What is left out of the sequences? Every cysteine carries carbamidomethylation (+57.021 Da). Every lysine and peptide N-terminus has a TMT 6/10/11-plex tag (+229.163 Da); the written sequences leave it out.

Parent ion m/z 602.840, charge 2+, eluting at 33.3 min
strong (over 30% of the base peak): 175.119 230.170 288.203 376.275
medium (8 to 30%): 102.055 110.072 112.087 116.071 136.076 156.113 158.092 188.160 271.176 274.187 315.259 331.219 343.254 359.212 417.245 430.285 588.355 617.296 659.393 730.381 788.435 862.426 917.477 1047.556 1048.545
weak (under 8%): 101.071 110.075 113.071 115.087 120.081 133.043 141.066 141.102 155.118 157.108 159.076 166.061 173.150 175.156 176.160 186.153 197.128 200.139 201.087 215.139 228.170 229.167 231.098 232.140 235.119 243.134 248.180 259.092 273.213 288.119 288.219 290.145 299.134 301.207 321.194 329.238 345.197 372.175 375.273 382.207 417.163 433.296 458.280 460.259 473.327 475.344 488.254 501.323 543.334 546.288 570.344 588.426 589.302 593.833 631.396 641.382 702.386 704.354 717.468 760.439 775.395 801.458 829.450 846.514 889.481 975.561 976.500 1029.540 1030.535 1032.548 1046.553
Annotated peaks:
* 230.170 = whole tag
* 175.119 = y(1)
* 288.203 = y(2)
* 158.092 = y(1)-NH3
* 788.435 = b(6)
* 343.254 = b(1)
* 102.055 = imm(E)
* 862.426 = y(8)
* 917.477 = b(7)
* 315.259 = a(1)
* 659.393 = b(5)
* 588.355 = b(4)
* 112.087 = imm(R-NH3)
* 271.176 = y(2)-NH3
* 417.245 = y(3)
* 430.285 = b(2)
* 501.323 = b(3)
* 473.327 = a(3)
* 570.344 = b(4)-H2O
* 760.439 = a(6)
* 775.395 = y(7)
* 889.481 = a(7)
* 641.382 = b(5)-H2O
* 593.833 = precursor-H2O++
* 704.354 = y(6)
* 157.108 = y(1)-H2O
* 372.175 = internal-EEL
* 288.119 = internal-SAE
* 417.163 = internal-SAEE
* 631.396 = a(5)
* 546.288 = y(4)
Proposed sequence: ISASAEELR [high]
PTMs: only the fixed ones | Elemental formula: C48[13C]4H90N13[15N]O18 | Theoretical neutral mass: 1203.6662 Da | Intensity explained: 56% | Bonds covered: 8 of 8 | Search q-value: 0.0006 | Protein: Apolipoprotein A-IV (APOA4, P06727) | Species: Homo sapiens | Order not fixed by the main ion series: none

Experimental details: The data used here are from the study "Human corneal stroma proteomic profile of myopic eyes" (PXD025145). The sample was obtained from Homo sapiens. Sample conditions: run type: fraction series; material: corneal stroma tissue (surgical lenticule); clinical group: myopia; tmt channels: low myopia (3 pools) and high myopia (3 pools); fraction: fraction 2. Digested with trypsin. Note that the data were acquired on Q Exactive with HCD fragmentation.